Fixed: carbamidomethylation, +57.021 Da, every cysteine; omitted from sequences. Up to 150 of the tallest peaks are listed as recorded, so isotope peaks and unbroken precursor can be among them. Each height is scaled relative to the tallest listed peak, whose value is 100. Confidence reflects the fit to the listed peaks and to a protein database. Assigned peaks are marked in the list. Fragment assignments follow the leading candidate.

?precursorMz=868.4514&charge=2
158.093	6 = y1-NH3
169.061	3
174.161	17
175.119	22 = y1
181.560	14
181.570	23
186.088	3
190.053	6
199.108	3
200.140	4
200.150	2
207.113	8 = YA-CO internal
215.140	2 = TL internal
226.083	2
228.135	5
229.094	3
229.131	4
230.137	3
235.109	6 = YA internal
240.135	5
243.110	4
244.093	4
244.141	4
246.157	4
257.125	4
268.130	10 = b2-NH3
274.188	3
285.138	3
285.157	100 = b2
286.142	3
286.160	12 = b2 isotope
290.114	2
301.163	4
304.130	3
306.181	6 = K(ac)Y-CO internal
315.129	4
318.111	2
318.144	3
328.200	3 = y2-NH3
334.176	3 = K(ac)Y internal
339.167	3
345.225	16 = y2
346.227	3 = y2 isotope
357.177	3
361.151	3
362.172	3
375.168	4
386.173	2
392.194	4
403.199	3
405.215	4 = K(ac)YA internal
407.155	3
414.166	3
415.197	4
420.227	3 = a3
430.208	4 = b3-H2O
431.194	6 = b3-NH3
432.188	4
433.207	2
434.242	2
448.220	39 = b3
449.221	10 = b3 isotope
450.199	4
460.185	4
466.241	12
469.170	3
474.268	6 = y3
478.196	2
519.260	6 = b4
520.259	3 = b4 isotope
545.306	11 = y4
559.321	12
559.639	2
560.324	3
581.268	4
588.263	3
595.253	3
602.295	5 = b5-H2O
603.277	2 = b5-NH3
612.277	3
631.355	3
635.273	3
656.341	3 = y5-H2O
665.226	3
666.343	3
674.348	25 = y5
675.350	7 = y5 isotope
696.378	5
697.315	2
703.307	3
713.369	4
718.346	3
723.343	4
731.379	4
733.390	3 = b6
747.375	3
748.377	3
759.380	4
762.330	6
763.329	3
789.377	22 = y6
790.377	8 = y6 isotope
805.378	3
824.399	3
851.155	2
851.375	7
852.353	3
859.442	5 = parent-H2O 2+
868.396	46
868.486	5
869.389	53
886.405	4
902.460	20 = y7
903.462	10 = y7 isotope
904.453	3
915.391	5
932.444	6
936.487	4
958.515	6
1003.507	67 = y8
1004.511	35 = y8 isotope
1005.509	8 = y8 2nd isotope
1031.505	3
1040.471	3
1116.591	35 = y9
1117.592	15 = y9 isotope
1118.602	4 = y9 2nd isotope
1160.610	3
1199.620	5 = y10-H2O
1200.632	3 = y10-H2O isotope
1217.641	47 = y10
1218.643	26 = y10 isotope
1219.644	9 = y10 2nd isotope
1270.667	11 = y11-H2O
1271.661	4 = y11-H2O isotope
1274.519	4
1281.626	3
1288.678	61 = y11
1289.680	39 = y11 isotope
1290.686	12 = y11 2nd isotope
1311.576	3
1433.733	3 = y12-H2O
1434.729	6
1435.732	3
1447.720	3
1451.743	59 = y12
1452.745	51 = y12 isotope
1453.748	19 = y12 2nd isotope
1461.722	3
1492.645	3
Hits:
- NK(ac)YATLTIDEAEK(ac)R - strong, 90%
Elemental formula: C75H122N20O27
Theoretical neutral mass: 1734.8788 Da
Precursor error: +5.4 ppm
Intensity explained: 65%
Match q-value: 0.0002
Protein: Transcription initiation factor IIF subunit alpha (TFG1, P41895)
Measured neutral mass: 1734.888 Da
Residues whose order the peaks leave open: N1-K2

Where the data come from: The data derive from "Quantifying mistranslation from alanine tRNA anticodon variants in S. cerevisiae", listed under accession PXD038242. The analysed material came from Saccharomyces cerevisiae. Enzymatic digestion was performed using trypsin. MS instrument: Orbitrap Eclipse | fragmentation: HCD.